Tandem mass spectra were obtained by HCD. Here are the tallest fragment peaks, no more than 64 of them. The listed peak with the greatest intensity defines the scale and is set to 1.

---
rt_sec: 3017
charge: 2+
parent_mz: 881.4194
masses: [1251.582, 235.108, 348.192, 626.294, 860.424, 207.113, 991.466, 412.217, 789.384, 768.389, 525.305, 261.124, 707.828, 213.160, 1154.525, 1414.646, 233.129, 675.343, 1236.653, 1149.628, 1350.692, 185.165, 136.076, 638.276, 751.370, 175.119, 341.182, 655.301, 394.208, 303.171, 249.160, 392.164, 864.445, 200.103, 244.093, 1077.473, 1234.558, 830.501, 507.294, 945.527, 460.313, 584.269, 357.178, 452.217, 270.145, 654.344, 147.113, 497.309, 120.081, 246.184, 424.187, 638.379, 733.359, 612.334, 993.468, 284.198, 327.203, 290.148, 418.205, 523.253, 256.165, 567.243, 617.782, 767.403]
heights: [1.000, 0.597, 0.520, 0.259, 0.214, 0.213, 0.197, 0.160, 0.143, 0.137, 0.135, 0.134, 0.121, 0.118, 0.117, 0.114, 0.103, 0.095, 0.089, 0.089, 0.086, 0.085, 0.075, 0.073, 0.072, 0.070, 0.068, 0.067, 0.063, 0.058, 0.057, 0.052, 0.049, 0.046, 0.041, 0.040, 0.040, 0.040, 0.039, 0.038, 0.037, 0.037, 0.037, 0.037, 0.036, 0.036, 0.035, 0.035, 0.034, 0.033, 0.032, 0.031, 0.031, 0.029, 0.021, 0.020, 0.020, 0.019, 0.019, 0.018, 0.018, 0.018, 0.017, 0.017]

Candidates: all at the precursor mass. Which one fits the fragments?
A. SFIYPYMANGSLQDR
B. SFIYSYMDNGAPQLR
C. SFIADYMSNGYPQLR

Option A. Matched b and y fragment ions: 14 for A, 7 for B and 5 for C.

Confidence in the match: secure, 99%
Peak labels: 120.081 -> F immonium, 136.076 -> Y immonium, 175.119 -> y1, 207.113 -> a2, 233.129 -> int(YP-CO), 235.108 -> b2, 244.093 -> int(QD), 261.124 -> int(YP), 290.148 -> y2, 348.192 -> b3, 357.178 -> int(LQD), 392.164 -> int(PYM), 418.205 -> y3, 424.187 -> int(YPY), 617.782 -> y11-NH3^2, 626.294 -> y11^2, 675.343 -> y6, 707.828 -> y12^2, 789.384 -> y7, 860.424 -> y8, 991.466 -> y9, 1154.525 -> y10, 1234.558 -> y11-NH3, 1251.582 -> y11, 1414.646 -> y12